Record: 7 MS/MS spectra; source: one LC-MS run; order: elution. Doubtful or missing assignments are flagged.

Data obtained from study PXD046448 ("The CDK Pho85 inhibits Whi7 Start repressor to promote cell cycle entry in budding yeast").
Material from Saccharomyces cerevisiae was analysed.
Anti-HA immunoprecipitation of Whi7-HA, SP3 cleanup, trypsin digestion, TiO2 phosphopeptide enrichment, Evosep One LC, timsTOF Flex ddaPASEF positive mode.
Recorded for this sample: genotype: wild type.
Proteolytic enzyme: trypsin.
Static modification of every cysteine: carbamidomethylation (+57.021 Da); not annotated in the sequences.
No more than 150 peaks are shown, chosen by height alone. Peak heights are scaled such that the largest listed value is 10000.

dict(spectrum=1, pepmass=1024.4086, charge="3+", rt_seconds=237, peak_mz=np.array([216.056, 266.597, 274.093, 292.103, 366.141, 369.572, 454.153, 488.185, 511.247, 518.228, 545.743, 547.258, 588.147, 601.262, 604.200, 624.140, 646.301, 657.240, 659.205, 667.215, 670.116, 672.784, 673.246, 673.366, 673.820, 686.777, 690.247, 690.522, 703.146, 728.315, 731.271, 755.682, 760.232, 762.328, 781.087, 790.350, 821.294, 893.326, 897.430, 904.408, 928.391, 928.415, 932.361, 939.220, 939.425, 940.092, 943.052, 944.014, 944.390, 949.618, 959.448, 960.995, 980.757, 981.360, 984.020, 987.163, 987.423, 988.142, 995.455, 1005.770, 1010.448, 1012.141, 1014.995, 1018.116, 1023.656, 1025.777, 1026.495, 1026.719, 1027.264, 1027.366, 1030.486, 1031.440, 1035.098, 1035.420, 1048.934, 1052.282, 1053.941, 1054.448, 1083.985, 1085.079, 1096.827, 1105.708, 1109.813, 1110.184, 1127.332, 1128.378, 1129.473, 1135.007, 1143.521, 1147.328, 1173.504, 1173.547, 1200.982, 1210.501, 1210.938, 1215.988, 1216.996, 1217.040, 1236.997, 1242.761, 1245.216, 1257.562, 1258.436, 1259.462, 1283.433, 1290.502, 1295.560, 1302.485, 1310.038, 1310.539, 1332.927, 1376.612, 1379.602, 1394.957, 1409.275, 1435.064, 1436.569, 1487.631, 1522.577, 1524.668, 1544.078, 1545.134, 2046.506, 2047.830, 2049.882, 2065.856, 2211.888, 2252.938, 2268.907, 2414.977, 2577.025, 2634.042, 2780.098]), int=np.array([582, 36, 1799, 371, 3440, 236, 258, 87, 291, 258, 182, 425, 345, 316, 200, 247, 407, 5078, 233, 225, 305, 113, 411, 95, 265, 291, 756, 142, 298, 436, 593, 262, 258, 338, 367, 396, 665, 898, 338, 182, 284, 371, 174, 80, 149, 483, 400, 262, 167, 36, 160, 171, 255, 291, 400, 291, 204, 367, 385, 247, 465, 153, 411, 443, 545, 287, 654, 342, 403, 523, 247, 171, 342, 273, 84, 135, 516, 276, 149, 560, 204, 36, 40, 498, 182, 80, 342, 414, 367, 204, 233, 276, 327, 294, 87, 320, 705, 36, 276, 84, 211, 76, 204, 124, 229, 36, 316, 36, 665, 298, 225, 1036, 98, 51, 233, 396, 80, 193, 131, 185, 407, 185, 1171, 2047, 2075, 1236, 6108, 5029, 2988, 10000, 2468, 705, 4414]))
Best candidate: none found

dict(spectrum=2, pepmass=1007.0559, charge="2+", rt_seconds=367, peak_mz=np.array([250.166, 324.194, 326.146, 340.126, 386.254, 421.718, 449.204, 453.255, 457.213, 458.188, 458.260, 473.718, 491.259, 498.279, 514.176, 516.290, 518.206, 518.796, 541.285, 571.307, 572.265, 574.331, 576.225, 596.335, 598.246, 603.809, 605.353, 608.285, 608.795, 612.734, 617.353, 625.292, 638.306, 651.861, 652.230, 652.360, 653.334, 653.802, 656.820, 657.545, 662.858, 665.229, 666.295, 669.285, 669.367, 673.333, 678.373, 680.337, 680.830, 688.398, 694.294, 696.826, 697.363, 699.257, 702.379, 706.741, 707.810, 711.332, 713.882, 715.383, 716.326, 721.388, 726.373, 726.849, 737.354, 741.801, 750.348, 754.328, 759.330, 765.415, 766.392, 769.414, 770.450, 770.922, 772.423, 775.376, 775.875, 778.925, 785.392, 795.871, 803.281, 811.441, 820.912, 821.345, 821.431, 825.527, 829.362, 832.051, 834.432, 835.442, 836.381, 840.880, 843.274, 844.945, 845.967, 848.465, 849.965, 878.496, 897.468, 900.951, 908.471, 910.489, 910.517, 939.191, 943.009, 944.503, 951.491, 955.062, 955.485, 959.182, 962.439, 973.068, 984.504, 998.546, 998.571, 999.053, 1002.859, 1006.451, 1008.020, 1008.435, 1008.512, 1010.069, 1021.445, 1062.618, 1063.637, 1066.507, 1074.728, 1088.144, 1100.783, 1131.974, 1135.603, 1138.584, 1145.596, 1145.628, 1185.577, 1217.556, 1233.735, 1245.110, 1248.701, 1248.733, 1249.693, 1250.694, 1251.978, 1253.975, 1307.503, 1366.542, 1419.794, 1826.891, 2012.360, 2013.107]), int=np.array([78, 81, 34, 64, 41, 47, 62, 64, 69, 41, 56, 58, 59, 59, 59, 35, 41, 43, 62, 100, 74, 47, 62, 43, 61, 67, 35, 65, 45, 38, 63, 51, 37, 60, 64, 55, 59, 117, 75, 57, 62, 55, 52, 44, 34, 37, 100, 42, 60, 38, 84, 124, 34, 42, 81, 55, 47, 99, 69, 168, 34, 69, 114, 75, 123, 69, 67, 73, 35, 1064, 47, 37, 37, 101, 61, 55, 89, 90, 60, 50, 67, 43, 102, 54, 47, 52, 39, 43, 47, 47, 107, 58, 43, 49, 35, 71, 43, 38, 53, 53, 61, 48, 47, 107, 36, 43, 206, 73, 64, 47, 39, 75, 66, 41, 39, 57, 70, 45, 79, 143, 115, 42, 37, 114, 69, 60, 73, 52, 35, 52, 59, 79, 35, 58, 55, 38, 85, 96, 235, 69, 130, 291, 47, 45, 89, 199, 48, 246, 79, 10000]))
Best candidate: LSKEHEQVALIPPPPTEK, probability 60%
Matched peaks:
y5 571.307
y7 765.415
y8 878.496
y10 1062.618
b4 458.260
b8 951.491
b10 1135.603
b11 1248.701
y14-H2O(2+) 769.414
y15-NH3(2+) 834.432
parent-NH3(2+) 998.546
parent 2013.107
parent-NH3(2+) M+1 999.053

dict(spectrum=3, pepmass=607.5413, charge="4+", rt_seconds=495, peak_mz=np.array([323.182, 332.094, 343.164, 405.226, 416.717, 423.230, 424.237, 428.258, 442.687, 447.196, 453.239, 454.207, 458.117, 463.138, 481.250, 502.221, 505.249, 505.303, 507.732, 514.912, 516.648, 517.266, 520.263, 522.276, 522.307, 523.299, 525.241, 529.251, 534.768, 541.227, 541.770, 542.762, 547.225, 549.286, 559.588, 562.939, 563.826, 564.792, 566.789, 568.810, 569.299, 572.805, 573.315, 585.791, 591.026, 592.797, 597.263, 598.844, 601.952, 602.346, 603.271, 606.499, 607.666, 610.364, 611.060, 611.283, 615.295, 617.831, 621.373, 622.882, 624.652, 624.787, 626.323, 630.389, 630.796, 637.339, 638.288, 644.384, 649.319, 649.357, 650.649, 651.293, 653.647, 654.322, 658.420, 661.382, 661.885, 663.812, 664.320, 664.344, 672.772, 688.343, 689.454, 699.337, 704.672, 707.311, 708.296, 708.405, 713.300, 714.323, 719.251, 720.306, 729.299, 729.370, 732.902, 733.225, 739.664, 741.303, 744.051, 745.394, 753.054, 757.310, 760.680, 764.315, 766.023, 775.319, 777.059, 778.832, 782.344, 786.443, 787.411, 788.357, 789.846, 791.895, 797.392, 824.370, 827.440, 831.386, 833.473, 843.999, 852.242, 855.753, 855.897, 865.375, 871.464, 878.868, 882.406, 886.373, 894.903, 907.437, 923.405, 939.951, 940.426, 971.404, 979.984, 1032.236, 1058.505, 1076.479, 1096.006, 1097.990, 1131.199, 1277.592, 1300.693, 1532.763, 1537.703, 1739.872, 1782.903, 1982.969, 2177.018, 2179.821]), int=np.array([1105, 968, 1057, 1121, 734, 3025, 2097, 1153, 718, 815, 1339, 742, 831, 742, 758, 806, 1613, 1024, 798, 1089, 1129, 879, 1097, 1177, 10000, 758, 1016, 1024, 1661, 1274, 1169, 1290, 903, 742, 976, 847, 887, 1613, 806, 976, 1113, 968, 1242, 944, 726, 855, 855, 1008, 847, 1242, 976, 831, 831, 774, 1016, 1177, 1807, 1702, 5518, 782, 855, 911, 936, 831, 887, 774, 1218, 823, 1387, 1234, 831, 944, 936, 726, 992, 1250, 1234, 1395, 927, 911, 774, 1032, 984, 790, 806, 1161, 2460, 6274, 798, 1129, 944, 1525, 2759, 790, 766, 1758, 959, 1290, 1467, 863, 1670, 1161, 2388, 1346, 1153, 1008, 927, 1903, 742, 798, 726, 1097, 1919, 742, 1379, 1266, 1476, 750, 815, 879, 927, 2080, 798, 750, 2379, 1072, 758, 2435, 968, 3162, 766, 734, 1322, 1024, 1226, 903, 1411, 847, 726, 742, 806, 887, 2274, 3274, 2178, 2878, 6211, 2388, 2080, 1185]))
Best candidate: LDSENESGTGHKDSVYSVVFTR, probability 90%
Monoisotopic mass: 2426.1350 Da | Explained intensity: 25% | Species: Saccharomyces cerevisiae
Matched peaks:
y3 423.230
y4 522.307
y5 621.373
y6 708.405
y7 871.464
y11 1300.693
y16 1739.872
y18 1982.969
y19(3+) 704.672
b7 775.319
b14(2+) 729.299
b15(2+) 778.832
b20(2+) 1076.479
y3-H2O 405.226
b5-H2O 541.227
b7-H2O 757.310
b14-H2O(2+) 720.306
b17-H2O(2+) 894.903
internal-GHK 323.182

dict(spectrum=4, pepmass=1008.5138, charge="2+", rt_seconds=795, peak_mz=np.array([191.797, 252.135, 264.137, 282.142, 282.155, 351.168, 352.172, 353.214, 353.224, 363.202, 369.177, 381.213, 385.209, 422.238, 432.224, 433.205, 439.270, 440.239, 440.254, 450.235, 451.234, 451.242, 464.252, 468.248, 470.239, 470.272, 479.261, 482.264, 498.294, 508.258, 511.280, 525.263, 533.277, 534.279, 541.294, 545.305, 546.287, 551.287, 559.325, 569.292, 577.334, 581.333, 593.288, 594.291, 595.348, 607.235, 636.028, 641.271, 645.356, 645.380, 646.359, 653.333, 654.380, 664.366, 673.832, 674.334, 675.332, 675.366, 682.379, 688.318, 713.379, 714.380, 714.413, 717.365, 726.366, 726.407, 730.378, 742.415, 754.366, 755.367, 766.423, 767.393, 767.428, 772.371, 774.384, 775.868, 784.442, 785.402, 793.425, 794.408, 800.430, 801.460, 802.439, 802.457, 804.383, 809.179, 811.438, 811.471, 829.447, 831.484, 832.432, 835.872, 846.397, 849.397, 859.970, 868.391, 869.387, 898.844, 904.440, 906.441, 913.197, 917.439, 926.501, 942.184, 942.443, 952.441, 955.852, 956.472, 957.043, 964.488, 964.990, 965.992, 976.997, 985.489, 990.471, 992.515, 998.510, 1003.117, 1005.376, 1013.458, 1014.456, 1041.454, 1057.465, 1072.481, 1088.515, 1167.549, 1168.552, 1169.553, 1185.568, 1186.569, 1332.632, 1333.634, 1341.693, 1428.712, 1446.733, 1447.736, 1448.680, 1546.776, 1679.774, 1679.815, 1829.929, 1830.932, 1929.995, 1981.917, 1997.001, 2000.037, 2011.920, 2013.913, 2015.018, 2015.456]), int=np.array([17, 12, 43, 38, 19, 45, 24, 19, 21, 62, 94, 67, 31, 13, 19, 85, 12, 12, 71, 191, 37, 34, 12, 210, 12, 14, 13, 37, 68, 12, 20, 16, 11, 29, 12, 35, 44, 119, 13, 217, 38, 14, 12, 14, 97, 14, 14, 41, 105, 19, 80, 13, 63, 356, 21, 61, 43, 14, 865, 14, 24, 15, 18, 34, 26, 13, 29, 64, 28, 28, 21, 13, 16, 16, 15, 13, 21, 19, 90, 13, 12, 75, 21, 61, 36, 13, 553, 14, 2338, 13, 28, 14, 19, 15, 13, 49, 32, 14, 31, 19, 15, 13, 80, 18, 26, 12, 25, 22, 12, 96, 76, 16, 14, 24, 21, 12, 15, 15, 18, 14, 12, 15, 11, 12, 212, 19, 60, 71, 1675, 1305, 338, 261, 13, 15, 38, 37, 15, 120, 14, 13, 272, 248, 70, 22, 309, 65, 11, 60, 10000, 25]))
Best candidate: no reliable match

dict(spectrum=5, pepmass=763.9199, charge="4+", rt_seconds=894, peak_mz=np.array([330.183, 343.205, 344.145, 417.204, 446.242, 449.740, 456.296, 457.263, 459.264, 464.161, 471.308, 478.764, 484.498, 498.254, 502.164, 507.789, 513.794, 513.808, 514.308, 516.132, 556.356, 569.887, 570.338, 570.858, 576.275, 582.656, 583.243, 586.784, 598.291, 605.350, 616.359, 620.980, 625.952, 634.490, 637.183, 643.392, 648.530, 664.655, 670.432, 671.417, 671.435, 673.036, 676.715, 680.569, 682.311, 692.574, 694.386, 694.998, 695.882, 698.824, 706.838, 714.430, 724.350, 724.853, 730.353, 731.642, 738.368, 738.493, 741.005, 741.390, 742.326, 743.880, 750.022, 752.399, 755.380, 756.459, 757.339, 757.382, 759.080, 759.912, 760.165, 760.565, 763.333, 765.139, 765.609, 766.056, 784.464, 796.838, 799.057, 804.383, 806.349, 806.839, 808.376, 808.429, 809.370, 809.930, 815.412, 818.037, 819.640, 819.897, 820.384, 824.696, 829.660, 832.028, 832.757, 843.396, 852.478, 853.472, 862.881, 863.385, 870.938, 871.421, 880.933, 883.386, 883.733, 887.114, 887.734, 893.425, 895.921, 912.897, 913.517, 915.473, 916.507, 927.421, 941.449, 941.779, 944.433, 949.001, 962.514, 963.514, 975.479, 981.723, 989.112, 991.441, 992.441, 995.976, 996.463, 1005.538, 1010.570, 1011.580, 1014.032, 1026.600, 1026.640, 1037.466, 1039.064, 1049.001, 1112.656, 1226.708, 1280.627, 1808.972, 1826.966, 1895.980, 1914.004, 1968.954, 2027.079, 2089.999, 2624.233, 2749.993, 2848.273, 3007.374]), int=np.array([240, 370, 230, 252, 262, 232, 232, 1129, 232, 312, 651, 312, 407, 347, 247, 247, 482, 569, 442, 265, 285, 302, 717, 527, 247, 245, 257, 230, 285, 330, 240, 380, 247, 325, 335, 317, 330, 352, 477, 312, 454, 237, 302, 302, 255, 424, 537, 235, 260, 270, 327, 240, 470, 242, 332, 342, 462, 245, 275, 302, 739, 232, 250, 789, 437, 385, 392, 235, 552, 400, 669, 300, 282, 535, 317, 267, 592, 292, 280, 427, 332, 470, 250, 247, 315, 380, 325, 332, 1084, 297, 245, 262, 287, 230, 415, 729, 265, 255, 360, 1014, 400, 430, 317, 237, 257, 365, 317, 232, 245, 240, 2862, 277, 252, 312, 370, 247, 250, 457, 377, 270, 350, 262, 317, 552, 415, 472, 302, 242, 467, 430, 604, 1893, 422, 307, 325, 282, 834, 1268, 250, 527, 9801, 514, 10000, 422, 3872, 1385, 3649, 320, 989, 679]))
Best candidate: SRVLTINELISPNLDTESNSLLATPARK, probability 90%
Monoisotopic mass: 3051.6564 Da | Explained intensity: 44% | Species: Saccharomyces cerevisiae
Matched peaks:
y4 471.308
y6 643.392
y7 756.459
y13(2+) 694.386
y15(2+) 808.429
y17 1826.966
y18 1914.004
y19 2027.079
y19(2+) 1014.032
b3 343.205
b4 456.296
b6 670.432
b7 784.464
b8 913.517
b8(2+) 457.263
b9 1026.600
b9(2+) 513.794
b10(2+) 570.338
b11 1226.708
b17 1895.980
y17-H2O 1808.972
y18-NH3(2+) 949.001
y19-NH3(2+) 1005.538
b11-NH3(2+) 605.350

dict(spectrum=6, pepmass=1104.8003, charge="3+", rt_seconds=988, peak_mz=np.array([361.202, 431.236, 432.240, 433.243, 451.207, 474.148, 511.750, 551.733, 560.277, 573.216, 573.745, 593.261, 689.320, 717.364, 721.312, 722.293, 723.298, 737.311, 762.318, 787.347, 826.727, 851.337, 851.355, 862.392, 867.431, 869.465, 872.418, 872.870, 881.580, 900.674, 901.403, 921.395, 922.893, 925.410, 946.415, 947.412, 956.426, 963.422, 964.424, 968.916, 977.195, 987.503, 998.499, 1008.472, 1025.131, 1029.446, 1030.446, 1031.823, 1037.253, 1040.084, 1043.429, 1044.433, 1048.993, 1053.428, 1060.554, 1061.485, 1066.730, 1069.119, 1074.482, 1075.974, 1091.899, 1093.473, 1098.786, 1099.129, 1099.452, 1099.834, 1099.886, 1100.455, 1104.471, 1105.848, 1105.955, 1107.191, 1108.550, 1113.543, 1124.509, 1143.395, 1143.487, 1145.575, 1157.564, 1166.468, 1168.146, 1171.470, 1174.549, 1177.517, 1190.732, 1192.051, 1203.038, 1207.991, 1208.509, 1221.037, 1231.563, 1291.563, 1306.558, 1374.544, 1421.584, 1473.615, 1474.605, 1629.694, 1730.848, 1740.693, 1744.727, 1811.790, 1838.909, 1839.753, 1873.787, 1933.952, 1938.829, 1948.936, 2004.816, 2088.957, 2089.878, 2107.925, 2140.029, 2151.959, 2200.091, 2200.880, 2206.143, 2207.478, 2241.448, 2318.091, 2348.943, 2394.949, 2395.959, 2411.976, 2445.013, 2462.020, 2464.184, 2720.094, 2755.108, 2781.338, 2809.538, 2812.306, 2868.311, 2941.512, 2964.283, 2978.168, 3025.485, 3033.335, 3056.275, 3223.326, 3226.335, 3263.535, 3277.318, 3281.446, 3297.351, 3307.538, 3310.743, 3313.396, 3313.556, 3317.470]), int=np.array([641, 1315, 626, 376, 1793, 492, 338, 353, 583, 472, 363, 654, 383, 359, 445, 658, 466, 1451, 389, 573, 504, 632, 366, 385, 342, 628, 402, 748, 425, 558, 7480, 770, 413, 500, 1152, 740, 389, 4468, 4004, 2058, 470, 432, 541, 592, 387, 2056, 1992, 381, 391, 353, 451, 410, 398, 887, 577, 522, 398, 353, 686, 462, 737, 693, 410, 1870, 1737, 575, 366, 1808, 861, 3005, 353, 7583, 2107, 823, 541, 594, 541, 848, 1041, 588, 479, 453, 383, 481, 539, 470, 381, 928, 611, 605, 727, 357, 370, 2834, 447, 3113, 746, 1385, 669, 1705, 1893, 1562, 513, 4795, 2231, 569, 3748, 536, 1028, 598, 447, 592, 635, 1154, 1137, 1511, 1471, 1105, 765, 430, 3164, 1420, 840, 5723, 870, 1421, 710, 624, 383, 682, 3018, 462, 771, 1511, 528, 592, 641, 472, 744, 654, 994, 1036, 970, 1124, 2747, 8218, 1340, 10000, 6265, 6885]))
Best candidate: TTNFEEEIENTMEDGVVDDNEPDEEANRA, probability 99%
Monoisotopic mass: 3311.3532 Da | Explained intensity: 33% | Species: Saccharomyces cerevisiae
Matched peaks:
y4 431.236
y5 560.277
y6 689.320
y8 901.403
y8(2+) 451.207
y12 1374.544
y13 1473.615
y13(2+) 737.311
y15 1629.694
y16 1744.727
y16(2+) 872.870
y17 1873.787
y18 2004.816
y19(2+) 1053.428
y21 2348.943
y22 2462.020
y24 2720.094
b5 593.261
b6 722.293
b7 851.337
b9 1093.473
b15 1740.693
b16 1839.753
b17 1938.829
b21 2411.976
b28 3223.326
y21-NH3(2+) 1166.468
y22-NH3 2445.013
y26-H2O 2978.168
b8-H2O 946.415
b12-H2O 1421.584
b21-NH3 2394.949
parent-H2O(3+) 1098.786
parent-NH3(3+) 1099.129
internal-DDNE 474.148
y4 M+1 432.240
y4 M+2 433.243
b6 M+1 723.298
b8-H2O M+1 947.412
b21-NH3 M+1 2395.959

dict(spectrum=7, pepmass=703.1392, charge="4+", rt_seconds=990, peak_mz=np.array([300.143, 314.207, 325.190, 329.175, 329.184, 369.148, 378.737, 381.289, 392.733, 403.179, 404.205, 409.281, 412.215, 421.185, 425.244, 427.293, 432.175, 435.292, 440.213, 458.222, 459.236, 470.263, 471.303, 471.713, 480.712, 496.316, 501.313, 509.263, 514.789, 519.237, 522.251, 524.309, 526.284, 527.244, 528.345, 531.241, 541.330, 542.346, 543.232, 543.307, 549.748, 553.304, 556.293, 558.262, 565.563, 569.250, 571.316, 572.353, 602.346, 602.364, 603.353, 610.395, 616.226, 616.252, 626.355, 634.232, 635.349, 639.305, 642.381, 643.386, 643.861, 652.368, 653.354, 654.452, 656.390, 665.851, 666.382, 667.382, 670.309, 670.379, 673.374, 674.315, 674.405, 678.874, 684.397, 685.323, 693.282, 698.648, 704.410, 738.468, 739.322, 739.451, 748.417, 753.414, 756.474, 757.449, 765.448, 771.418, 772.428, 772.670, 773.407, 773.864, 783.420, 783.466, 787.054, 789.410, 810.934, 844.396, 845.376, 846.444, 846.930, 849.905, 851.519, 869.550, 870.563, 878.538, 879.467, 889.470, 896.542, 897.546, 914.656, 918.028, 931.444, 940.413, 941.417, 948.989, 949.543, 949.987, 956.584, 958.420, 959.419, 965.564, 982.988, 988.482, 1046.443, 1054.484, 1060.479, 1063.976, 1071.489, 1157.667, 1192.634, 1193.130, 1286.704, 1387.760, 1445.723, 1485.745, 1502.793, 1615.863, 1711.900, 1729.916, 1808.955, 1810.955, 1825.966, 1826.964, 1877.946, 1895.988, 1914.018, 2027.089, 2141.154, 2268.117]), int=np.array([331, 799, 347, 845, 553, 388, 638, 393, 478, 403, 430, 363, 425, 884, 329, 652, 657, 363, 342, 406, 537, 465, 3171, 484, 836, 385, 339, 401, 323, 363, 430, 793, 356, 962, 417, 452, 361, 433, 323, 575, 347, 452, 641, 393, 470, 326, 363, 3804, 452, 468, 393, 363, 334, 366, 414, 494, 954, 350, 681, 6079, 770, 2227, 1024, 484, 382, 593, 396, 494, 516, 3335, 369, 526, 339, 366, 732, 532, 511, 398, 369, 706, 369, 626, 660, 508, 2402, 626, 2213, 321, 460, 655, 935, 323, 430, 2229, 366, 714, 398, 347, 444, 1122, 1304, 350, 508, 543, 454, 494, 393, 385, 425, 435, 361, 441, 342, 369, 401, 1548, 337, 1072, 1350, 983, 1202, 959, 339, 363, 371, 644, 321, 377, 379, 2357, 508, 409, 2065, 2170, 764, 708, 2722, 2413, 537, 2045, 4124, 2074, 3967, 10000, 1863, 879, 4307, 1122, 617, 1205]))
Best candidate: VLTINELISPNLDTESNSLLATPARK, probability 99%
Monoisotopic mass: 2808.5233 Da | Explained intensity: 58% | Species: Saccharomyces cerevisiae
Matched peaks:
y4 471.303
y5 572.353
y6 643.386
y7 756.474
y7(2+) 378.737
y8 869.550
y8(2+) 435.292
y9 956.584
y11 1157.667
y12 1286.704
y12(2+) 643.861
y13 1387.760
y14 1502.793
y15 1615.863
y16 1729.916
y17 1826.964
y18 1914.018
y19 2027.089
b3 314.207
b4 427.293
b5 541.330
b6 670.379
b7 783.466
b8 896.542
y6-NH3 626.355
y7-H2O 738.468
y7-NH3 739.451
y12-NH3(2+) 635.349
y14-NH3 1485.745
y16-H2O 1711.900
y17-H2O 1808.955
y18-H2O 1895.988
y18-NH3(2+) 948.989
b4-H2O 409.281
b5-NH3 524.309
b6-H2O 652.368
b6-NH3 653.354
b7-H2O 765.448
b8-H2O 878.538
b9-H2O 965.564
a6 642.381
parent-H2O(4+) 698.648
internal-PNL 325.190
internal-TIN 329.184
internal-TESN 432.175
internal-PNLD 440.213
internal-TINE 458.222
internal-INEL 470.263
internal-PNLDTE 670.309
b8 M+1 897.546